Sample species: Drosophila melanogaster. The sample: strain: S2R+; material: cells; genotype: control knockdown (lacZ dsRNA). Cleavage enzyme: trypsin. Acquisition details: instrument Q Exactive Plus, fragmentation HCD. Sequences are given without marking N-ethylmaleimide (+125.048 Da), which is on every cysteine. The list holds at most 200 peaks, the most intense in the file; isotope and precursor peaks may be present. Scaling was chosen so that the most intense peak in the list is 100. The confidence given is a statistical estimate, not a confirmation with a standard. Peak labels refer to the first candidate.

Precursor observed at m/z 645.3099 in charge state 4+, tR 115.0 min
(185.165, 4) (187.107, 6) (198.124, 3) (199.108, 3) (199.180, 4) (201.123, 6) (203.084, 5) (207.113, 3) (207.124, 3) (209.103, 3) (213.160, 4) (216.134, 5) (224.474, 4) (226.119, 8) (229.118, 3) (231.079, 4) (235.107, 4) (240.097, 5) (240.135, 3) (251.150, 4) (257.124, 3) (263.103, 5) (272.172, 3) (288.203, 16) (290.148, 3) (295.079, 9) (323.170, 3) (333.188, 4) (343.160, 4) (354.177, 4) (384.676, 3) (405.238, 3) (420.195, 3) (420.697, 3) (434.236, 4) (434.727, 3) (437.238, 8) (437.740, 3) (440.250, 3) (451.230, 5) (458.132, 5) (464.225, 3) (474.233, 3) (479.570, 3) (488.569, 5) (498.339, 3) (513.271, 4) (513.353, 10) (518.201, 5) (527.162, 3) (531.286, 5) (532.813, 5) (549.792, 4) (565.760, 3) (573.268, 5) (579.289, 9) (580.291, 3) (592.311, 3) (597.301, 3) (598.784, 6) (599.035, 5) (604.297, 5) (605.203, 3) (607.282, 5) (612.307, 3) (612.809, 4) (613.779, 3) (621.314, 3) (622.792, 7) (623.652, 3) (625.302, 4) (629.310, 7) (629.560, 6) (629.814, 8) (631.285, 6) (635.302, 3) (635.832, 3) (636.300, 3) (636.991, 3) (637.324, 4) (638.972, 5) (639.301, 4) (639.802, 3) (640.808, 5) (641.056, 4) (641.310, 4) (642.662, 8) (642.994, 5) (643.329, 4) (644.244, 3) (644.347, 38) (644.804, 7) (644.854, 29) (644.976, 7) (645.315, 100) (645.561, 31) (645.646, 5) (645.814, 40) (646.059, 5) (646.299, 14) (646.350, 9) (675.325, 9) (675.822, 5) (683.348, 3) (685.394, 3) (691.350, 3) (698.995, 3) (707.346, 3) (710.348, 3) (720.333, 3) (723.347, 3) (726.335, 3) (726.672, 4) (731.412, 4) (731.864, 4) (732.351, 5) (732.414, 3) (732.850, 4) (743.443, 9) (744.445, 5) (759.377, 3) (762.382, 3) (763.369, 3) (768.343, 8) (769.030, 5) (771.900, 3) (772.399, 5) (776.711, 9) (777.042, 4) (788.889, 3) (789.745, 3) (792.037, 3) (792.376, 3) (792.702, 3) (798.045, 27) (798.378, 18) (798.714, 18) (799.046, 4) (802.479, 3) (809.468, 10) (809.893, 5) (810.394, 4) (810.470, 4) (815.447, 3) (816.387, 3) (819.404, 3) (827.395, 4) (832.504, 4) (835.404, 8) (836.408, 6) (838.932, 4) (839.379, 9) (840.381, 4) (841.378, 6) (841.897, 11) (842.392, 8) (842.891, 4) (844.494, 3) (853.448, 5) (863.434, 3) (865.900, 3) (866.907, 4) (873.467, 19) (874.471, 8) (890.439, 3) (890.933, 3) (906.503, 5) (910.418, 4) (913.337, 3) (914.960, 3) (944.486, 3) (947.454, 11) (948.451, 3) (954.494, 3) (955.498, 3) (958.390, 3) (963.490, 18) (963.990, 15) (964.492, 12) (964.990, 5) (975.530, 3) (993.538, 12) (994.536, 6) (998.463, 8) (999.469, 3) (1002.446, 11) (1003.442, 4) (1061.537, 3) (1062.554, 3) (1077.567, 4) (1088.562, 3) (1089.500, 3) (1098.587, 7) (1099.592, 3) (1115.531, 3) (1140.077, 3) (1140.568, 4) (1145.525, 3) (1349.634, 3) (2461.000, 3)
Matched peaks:
mz,ion
187.107,b2
290.148,y2
384.676,y5++
420.195,y6++
420.697,y6++ iso1
488.569,b13+++
513.271,b5-H2O
518.201,y3
565.760,b10++
598.784,y19++++
599.035,y19++++ iso1
604.297,b16+++
607.282,y14+++
629.310,precursor-CH4SO++++
629.560,precursor-CH4SO++++ iso1
629.814,precursor-CH4SO++++ iso2
631.285,y4
640.808,precursor-H2O++++
641.056,precursor-NH3++++
641.310,precursor-NH3++++ iso1
675.325,y10++
675.822,y10++ iso1
723.347,b13-H2O++
726.335,y17+++
726.672,y17+++ iso1
732.351,b13++
732.850,b13++ iso1
759.377,b7
768.343,y5
769.030,y18+++
788.889,b14++
798.045,y19+++
798.378,y19+++ iso1
798.714,y19+++ iso2
799.046,y19+++ iso3
809.893,y13-CH4SO++
810.394,y13-CH4SO++ iso1
839.379,y6
840.381,y6 iso1
841.897,y13++
842.392,y13++ iso1
842.891,y13++ iso2
910.418,y14++
1002.446,y7
1003.442,y7 iso1
1115.531,y8
1349.634,y10
Interpretation: SVSKEDIHSM[Oxidation]VPHLYAHICDR
Match confidence: 99%
Error: +0.0 ppm
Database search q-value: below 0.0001
Measured neutral mass: 2577.210 Da